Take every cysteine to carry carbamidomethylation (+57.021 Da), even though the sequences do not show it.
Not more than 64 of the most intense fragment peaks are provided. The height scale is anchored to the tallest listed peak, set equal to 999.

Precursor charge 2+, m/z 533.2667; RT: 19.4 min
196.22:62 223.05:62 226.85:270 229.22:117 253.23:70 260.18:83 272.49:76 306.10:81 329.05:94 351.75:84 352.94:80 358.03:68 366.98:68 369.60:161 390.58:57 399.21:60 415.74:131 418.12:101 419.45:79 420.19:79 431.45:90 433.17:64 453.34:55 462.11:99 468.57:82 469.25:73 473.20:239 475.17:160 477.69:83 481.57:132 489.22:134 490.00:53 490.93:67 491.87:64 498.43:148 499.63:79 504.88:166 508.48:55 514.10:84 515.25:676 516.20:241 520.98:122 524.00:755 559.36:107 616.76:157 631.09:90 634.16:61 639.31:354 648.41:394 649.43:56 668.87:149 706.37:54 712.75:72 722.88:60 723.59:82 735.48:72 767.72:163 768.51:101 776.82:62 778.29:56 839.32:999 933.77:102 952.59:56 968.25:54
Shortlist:
* LLAEADYDR - 99%
Modified residues: none | Elemental formula: C46H72N12O17 | Error: +4.7 ppm | Share of listed intensity explained: 27% | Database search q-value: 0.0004 | Protein: V/A-type H+-transporting ATPase subunit C (C8U37_101252, A0A2T5IRG5) | Protein's organism: Trichococcus patagoniensis
Peak annotations:
196.22 62 n/a
223.05 62 n/a
226.85 270 n/a
229.22 117 n/a
253.23 70 n/a
260.18 83 n/a
272.49 76 n/a
306.10 81 n/a
329.05 94 n/a
351.75 84 n/a
352.94 80 n/a
358.03 68 n/a
366.98 68 n/a
369.60 161 n/a
390.58 57 n/a
399.21 60 n/a
415.74 131 n/a
418.12 101 n/a
419.45 79 n/a
420.19 79 y7²⁺
431.45 90 n/a
433.17 64 n/a
453.34 55 y3
462.11 99 n/a
468.57 82 n/a
469.25 73 n/a
473.20 239 n/a
475.17 160 n/a
477.69 83 n/a
481.57 132 n/a
489.22 134 n/a
490.00 53 n/a
490.93 67 n/a
491.87 64 n/a
498.43 148 b5
499.63 79 n/a
504.88 166 n/a
508.48 55 n/a
514.10 84 n/a
515.25 676 n/a
516.20 241 n/a
520.98 122 n/a
524.00 755 prec-H2O²⁺
559.36 107 n/a
616.76 157 n/a
631.09 90 n/a
634.16 61 n/a
639.31 354 y5
648.41 394 n/a
649.43 56 n/a
668.87 149 n/a
706.37 54 n/a
712.75 72 n/a
722.88 60 n/a
723.59 82 n/a
735.48 72 n/a
767.72 163 n/a
768.51 101 n/a
776.82 62 n/a
778.29 56 n/a
839.32 999 y7
933.77 102 n/a
952.59 56 y8
968.25 54 n/a

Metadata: Taxonomy: Trichococcus patagoniensis. Conditions of this sample: strain: DSM 18806T; material: cells; treatment: growth at 0 °C; extract: French press lysate, in-gel tryptic digest; fraction: gel slice c. The digest was prepared with trypsin. Peptides were fragmented with CID and the spectra were recorded on LTQ Orbitrap. Fragment masses are of low resolution, good to about 0.5 m/z.